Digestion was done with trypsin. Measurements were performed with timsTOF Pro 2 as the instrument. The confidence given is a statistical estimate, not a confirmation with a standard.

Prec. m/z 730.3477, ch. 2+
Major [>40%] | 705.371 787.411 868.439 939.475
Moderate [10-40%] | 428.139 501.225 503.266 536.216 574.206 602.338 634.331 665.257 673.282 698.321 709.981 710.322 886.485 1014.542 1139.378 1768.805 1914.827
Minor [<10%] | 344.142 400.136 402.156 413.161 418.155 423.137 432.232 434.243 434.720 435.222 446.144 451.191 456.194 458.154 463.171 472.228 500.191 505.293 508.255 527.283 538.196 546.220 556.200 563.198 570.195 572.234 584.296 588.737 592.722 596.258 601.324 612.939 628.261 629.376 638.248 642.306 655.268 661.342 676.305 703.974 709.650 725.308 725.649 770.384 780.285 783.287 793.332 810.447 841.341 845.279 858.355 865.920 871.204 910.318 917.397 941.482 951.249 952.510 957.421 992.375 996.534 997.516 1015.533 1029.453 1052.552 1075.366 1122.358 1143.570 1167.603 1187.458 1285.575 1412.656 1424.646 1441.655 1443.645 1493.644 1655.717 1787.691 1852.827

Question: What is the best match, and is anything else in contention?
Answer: GDSGEQVGQVAWAR, probability 99%

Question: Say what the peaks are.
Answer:
- int. SGEQ, 402.156
- a(5), 418.155
- b(5)-H2O, 428.139
- y(3), 432.232
- b(5), 446.144
- y(4), 503.266
- b(6)-H2O, 556.200
- b(6), 574.206
- y(5), 602.338
- b(7)-H2O, 655.268
- b(7), 673.282
- y(7)-NH3, 770.384
- y(7), 787.411
- b(9), 858.355
- y(8), 886.485
- b(10), 957.421
- y(9)-NH3, 997.516
- y(9), 1014.542
- y(10), 1143.570
- b(13), 1285.575
Probable co-eluting peptide: M[Oxidation]QM[Oxidation]LEDEDDLAYAETEKK (3+, m/z 730.98): b(3) 423.137, y(4) 505.293, b(4) 536.216, b(5) 665.257, y(6) 705.371, b(6) 780.285, y(7) 868.439, y(8) 939.475, y(9) 1052.552, b(9) 1139.378, y(14) 1655.717, y(15) 1768.805, b(15) 1787.691